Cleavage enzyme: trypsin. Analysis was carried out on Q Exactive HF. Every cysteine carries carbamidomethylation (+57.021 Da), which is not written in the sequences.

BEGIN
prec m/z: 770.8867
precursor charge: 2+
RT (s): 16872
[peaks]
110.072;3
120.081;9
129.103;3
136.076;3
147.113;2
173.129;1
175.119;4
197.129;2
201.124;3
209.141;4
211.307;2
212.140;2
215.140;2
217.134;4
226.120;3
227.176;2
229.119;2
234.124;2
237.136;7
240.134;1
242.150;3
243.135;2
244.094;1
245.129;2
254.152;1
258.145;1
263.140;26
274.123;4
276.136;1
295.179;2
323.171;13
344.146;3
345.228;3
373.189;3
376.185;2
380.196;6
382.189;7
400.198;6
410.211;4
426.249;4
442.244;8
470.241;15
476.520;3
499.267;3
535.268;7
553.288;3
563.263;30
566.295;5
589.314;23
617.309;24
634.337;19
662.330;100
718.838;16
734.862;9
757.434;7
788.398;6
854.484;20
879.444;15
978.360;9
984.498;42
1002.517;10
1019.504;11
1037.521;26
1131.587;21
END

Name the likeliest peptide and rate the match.
* HVYYVPPQFFPF (99%)

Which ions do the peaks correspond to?
mz,ion
662.330,b5
984.498,b8
563.263,b4
263.140,y2
617.309,int. PPQFF
634.337,a5
879.444,y7
470.241,int. PPQF
323.171,int. PPQ
120.081,immonium F
237.136,b2
382.189,b3-H2O
535.268,a4
380.196,b6++
400.198,b3
410.211,y3
209.141,a2
373.189,int. PQF
110.072,immonium H
226.120,int. PQ
136.076,immonium Y
245.129,y2-H2O
197.129,int. VP
276.136,int. QF

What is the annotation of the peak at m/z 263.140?
Peak at m/z 263.140, assigned y2: the last 2 residues (PF), charge 1+.

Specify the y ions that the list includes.
y2, y3 and y7.

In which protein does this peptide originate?
Putative transmembrane protein (BN1205_025590, B6KJ93, Toxoplasma gondii), residues 161 to 172.